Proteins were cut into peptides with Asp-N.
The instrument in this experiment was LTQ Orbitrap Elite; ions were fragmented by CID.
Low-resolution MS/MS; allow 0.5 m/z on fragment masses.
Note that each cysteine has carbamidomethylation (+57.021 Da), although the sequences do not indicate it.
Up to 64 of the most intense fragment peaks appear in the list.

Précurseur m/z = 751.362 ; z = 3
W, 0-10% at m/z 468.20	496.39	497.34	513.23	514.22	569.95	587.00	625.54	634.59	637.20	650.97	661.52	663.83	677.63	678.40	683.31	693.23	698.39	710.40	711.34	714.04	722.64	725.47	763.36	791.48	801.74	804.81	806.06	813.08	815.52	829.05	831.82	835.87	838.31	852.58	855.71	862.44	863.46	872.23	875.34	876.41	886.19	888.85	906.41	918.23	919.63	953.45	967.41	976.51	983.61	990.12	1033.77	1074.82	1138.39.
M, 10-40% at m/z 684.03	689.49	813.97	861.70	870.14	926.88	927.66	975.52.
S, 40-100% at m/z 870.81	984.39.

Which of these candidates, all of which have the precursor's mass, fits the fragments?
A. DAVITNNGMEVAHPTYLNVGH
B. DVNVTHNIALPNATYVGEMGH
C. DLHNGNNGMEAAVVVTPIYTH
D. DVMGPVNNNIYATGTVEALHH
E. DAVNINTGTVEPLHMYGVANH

DAVNINTGTVEPLHMYGVANH, candidate E.

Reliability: very high, 99%
Peak labels: 513.23 -> b5, 514.22 -> b5 13C, 625.54 -> y11-H2O++, 684.03 -> y12++, 689.49 -> y19+++, 791.48 -> y7, 861.70 -> y16-H2O++, 870.81 -> y16++, 918.23 -> y17-H2O++, 926.88 -> y17++, 984.39 -> y18++